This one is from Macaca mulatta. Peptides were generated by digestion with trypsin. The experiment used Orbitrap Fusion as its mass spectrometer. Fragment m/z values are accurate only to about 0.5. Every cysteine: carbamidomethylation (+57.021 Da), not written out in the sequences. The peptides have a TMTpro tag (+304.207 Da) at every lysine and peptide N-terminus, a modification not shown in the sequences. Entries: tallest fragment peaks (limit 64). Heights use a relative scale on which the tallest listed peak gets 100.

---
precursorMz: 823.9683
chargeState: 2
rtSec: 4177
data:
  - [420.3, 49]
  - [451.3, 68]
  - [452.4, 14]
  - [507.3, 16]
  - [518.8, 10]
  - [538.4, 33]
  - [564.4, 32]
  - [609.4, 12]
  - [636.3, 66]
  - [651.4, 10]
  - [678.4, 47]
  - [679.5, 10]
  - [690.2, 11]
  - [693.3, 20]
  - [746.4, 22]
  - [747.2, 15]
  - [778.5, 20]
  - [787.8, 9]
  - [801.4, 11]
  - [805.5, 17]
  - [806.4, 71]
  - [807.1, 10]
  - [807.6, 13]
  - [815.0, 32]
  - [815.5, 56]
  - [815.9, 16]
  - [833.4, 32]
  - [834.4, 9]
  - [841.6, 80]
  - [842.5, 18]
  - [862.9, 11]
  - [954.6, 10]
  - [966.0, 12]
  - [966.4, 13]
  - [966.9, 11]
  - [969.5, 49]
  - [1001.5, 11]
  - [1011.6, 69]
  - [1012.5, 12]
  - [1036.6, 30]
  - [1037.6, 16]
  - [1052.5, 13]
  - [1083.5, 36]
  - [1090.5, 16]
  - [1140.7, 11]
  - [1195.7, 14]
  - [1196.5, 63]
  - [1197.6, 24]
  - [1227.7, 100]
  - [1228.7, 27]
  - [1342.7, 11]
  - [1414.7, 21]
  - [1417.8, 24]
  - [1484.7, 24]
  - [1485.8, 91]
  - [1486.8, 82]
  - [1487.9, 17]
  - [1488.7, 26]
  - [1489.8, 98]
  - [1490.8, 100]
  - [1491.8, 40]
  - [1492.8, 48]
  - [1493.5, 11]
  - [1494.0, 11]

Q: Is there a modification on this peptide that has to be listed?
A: No.

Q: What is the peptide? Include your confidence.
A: DSEGIYNLK, probability 99%

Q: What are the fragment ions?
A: {"420.3": "b1", "451.3": "y1", "452.4": "y1 iso1", "507.3": "b2", "564.4": "y2", "636.3": "b3", "678.4": "y3", "679.5": "y3 iso1", "693.3": "b4", "806.4": "b5", "815.0": "parent-18^2+", "841.6": "y4", "842.5": "y4 iso1", "954.6": "y5", "969.5": "b6", "1011.6": "y6", "1012.5": "y6 iso1", "1083.5": "b7", "1140.7": "y7", "1196.5": "b8", "1197.6": "b8 iso1", "1227.7": "y8", "1228.7": "y8 iso1"}

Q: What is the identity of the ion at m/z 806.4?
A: What appears at m/z 806.4 is b5, namely the first 5 residues (DSEGI), charge 1+.

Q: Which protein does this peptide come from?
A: Carboxymethylenebutenolidase homolog (CMBL, F7GKB9), residues 160 to 168.